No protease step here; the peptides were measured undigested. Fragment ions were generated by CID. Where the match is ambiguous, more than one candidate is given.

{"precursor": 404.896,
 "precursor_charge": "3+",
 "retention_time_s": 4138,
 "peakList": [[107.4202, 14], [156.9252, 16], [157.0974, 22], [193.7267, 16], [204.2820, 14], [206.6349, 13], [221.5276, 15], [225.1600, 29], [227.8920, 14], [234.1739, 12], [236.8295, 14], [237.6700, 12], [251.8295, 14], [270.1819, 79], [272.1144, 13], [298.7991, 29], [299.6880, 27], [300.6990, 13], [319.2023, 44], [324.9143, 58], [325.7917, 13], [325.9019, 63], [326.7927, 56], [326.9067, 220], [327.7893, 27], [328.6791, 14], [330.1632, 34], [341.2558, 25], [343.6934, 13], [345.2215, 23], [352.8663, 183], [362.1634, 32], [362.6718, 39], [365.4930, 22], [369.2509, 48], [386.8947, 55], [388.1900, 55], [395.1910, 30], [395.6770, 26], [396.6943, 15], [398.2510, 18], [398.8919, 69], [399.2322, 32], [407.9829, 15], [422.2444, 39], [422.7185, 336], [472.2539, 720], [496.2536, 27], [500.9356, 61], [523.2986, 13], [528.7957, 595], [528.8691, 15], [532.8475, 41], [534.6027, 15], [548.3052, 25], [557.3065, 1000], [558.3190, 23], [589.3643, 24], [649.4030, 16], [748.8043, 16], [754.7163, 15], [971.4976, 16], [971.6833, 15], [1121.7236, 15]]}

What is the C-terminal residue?
Y (tyrosine).

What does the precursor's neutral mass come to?
With 1.00728 as the proton mass, (m/z − 1.00728) × 3 = 1211.666 Da.

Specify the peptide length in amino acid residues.
Residue count: 11.

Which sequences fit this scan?
VGIVGKYGTRY
Conf.: near certain

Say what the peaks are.
157.0974: b2, 270.1819: b3, 330.1632: y5++, 341.2558: a4, 352.8663: y9+++, 369.2509: b4, 398.8919: precursor-H2O+++, 422.7185: y7++, 472.2539: y8++, 496.2536: y4, 528.7957: y9++, 548.3052: y10-H2O++, 557.3065: y10++